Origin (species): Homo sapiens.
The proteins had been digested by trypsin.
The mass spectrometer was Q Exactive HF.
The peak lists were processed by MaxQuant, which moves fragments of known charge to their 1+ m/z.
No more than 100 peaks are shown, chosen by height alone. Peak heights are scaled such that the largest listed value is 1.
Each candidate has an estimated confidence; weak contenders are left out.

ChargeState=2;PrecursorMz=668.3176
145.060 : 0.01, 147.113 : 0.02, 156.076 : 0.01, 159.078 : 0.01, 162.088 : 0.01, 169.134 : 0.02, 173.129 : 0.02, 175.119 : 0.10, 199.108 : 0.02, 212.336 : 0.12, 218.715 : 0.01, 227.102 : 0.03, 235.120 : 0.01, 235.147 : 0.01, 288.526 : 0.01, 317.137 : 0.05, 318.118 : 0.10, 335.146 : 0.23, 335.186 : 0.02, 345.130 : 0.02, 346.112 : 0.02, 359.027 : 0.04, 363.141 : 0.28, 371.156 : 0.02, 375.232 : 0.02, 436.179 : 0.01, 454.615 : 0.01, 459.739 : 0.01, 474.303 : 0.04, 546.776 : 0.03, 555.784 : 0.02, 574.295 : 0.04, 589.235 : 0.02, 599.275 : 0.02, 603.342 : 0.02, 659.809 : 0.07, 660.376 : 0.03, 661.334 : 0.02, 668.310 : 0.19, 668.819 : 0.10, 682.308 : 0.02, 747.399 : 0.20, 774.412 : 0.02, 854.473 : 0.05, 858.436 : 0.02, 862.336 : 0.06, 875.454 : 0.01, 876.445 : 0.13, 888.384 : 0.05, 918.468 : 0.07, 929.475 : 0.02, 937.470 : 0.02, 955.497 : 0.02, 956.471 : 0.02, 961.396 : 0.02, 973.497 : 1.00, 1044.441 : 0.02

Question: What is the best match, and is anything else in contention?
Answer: [Gln->pyro-Glu]-QNHPESGEVTVR
Certainty: 99%

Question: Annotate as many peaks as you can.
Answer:
| m/z | ion |
|---|---|
| 145.06 | internal-SG |
| 175.12 | y1 |
| 199.11 | internal-PE-CO |
| 227.10 | internal-PE |
| 235.12 | internal-HP |
| 335.15 | a3 |
| 345.13 | b3-H2O |
| 346.11 | b3-NH3 |
| 363.14 | b3 |
| 371.16 | internal-PESG |
| 375.23 | y3 |
| 474.30 | y4 |
| 546.78 | y10-H2O++ |
| 555.78 | y10++ |
| 589.24 | b5 |
| 603.34 | y5 |
| 659.81 | p-NH3++ |
| 660.38 | y6 |
| 747.40 | y7 |
| 858.44 | y8-H2O |
| 862.34 | b8 |
| 876.45 | y8 |
| 955.50 | y9-H2O |
| 956.47 | y9-NH3 |
| 961.40 | b9 |
| 973.50 | y9 |
| 1044.44 | b10-H2O |

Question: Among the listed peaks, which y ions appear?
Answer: y1, y3, y4, y5, y6, y7, y8, y9 and y10.